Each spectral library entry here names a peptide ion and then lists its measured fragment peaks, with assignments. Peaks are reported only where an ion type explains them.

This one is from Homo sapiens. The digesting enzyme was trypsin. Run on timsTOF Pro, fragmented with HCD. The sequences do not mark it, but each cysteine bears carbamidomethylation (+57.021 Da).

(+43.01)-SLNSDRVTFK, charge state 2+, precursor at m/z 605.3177
120.0807 76 imm. F
129.1021 67 y1-18
130.0864 46 y1-17
131.0459 23 b1
147.1128 67 y1
173.1281 57 internal VT-28
183.1133 15 internal VT-18
200.1418 11 internal LN-28
201.1248 23 internal VT
226.1182 41 b2-18
228.1355 18 internal LN
294.1831 37 y2
395.2286 8 y3
475.2440 11 y8-17^2
483.7531 28 y8^2
540.2968 39 y9^2
596.3088 9 parent-18^2
596.8055 46 parent-17^2
650.4016 23 y5
716.3340 11 b6
765.4255 22 y6
852.4645 48 y7
898.4443 10 b8-18
899.4230 18 b8-17
916.4573 27 b8
949.4762 24 y8-17
966.5022 100 y8
1063.5221 17 b9
1079.5902 12 y9
Estimated probability: 0.90